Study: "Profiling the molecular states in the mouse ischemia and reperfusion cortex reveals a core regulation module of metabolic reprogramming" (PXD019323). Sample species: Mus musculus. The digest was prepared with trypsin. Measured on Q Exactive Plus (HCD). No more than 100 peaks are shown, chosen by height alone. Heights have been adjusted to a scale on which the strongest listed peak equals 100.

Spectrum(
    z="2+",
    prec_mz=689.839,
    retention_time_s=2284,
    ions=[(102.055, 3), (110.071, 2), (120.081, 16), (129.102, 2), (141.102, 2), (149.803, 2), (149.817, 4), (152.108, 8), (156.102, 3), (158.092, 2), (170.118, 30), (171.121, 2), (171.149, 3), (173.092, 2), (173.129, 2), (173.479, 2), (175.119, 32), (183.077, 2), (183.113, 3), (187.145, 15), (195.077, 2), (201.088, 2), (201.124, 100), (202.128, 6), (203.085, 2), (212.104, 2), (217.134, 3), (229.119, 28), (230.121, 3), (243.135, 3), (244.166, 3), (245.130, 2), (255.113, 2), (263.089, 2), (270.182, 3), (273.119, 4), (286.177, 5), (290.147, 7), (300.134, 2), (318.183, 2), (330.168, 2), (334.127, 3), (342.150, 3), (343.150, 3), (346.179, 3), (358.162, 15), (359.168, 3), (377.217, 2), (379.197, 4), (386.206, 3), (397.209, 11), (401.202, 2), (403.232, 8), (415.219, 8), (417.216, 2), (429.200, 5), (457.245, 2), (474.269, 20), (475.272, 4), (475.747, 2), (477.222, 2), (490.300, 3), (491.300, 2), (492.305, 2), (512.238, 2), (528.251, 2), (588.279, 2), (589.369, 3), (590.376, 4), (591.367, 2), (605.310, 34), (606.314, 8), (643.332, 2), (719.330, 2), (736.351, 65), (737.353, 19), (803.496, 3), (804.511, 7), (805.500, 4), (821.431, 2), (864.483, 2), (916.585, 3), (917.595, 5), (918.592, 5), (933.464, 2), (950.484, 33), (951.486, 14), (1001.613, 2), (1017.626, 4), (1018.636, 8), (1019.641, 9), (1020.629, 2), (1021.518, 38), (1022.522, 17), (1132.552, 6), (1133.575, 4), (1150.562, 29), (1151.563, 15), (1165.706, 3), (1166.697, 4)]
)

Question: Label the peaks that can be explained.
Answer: 175.119 [y1], 290.147 [y2], 403.232 [y3], 474.269 [y4], 605.310 [y5], 736.351 [y6], 950.484 [y7], 475.747 [y7^2], 1021.518 [y8], 1150.562 [y9], 229.119 [b2], 358.162 [b3], 429.200 [b4], 643.332 [b5], 158.092 [y1-NH3], 273.119 [y2-NH3], 386.206 [y3-NH3], 457.245 [y4-NH3], 588.279 [y5-NH3], 719.330 [y6-NH3], 933.464 [y7-NH3], 1132.552 [y9-H2O], 201.124 [a2], 330.168 [a3], 401.202 [a4], 173.092 [EA-CO internal], 183.077 [EA-H2O internal], 201.088 [EA internal], 203.085 [MA internal], 243.135 [IE internal], 263.089 [MM internal], 286.177 [AK(hib) internal], 318.183 [K(hib)M-CO internal], 334.127 [MMA internal], 346.179 [K(hib)M internal], 397.209 [EAK(hib)-H2O internal], 415.219 [EAK(hib) internal], 417.216 [AK(hib)M internal], 477.222 [K(hib)MM internal], 102.055 [imm(E)], 202.128 [a2 iso1], 230.121 [b2 iso1], 359.168 [b3 iso1], 475.272 [y4 iso1], 606.314 [y5 iso1], 737.353 [y6 iso1], 951.486 [y7 iso1], 1022.522 [y8 iso1], 1151.563 [y9 iso1]

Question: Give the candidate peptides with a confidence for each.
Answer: DIEAK(hib)MMALDR
Conf.: 90%